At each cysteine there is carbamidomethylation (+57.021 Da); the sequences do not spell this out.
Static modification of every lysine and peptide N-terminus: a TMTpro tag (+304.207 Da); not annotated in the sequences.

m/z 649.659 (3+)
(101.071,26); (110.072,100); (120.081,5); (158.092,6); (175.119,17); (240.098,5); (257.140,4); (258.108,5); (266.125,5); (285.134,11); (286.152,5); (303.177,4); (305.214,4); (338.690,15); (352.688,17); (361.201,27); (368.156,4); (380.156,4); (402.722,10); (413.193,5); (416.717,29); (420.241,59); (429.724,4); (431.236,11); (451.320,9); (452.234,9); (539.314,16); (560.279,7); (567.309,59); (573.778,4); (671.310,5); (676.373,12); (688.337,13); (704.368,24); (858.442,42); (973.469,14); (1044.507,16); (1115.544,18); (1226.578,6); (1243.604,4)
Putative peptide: DFHQAADGIQEQQR (confidence 0.99)
Mods: only the fixed ones
Chemical formula: C76[13C]7H128N24[15N]2O28
Calculated monoisotopic mass: 1945.9567 Da
Share of listed intensity explained: 89%
Bonds covered: 13 of 13
Taxon: Homo sapiens
Specificity: one end was not made by the enzyme
Order not fixed by the main ion series: none
Interpreted peaks: 101.071: imm. Q; 110.072: imm. H; 120.081: imm. F; 158.092: y1-NH3; 175.119: y1; 240.098: int. QE-H2O; 257.140: int. FH-CO; 258.108: int. QE; 266.125: int. HQ; 285.134: int. FH; 286.152: y2-NH3; 303.177: y2; 305.214: tag ion; 352.688: b3++; 413.193: int. FHQ; 416.717: b4++; 420.241: b1; 429.724: y7++; 431.236: y3; 452.234: b5++; 539.314: a2; 560.279: y4; 567.309: b2; 573.778: b8++; 671.310: y5-NH3; 676.373: a3; 688.337: y5; 704.368: b3; 858.442: y7; 973.469: y8; 1044.507: y9; 1115.544: y10; 1226.578: y11-NH3; 1243.604: y11

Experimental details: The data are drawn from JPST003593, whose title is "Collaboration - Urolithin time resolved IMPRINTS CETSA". The analysed material came from Homo sapiens. Conditions of this sample: strain: HEK293; material: cells; fraction: 2. For digestion, trypsin was used. MS instrument: Q Exactive | fragmentation: HCD.